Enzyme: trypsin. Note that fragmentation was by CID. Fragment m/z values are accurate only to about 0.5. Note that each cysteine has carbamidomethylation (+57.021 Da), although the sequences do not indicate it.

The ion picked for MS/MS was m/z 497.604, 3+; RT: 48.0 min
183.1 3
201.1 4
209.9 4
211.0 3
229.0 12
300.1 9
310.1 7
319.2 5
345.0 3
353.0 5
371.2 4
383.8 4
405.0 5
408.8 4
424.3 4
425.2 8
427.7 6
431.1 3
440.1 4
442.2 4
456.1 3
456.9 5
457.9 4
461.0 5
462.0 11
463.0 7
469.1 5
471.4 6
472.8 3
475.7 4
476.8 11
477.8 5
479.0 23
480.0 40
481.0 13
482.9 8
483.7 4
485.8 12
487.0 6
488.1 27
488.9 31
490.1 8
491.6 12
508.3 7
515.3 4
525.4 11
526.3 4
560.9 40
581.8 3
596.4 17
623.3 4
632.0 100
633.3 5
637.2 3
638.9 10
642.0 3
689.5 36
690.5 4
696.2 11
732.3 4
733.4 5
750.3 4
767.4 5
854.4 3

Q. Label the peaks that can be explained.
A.
y4 508.3
y5 +E 637.2
y6 +L 750.3
y7(2+) +V 425.2
y9(2+) +AE 525.4
y10(2+) +A 560.9
y11(2+) +A 596.4
y12(2+) +A 632.0
y13(2+) +D 689.5
b2 +ID 229.0
b3 +A 300.1
b5 +AA 442.2
b9 854.4
y6-H2O 732.3
a2 201.1
parent-H2O(3+) 491.6

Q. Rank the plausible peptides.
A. IDAAAAEVLEPHVR
Conf.: 99%